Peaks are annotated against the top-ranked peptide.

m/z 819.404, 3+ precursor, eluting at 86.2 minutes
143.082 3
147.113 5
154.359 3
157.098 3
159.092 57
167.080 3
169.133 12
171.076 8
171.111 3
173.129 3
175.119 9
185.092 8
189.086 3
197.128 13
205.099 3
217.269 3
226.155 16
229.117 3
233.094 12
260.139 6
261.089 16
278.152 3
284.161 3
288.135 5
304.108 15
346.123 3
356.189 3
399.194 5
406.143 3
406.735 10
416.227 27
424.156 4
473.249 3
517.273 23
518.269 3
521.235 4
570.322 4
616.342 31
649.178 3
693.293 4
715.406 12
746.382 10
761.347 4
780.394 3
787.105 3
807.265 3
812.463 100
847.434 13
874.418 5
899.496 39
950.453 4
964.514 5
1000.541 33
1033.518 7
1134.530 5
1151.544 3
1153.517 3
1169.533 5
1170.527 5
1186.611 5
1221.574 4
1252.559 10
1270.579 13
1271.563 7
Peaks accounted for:
- 157.098: int SP-CO
- 159.092: immonium W
- 167.080: int SP-H2O
- 169.133: int PV-CO
- 171.076: int TS-H2O
- 175.119: y(1)
- 185.092: int SP
- 189.086: int TS
- 197.128: int PV
- 226.155: int PK
- 233.094: a(2)
- 260.139: int TW-CO
- 261.089: b(2)
- 284.161: int SPV
- 288.135: int TW
- 399.194: y(4)-NH3
- 406.143: b(3)-H2O
- 406.735: y(8)++
- 416.227: y(4)
- 424.156: b(3)
- 517.273: y(5)
- 616.342: y(6)
- 715.406: y(7)
- 746.382: int PKPFFE
- 812.463: y(8)
- 899.496: y(9)
- 1000.541: y(10)
- 1169.533: b(9)
- 1170.527: b(9) M+1
- 1186.611: y(11)
- 1252.559: b(10)-H2O
- 1270.579: b(10)
Peptide: EMYPKPFFETWTSPVVTPGSR (0.99)
Modified residues: none
Explained intensity: 79%
Protein match: Immunoglobulin superfamily member 1 (IGSF1, A0AAA9SNC4)

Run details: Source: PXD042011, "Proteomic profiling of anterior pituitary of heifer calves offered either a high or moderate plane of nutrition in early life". Biological source: Bos taurus. The sample: material: anterior pituitary; time: 21 weeks of age. The protease here was trypsin. MS/MS on Q Exactive HF, fragmentation by HCD.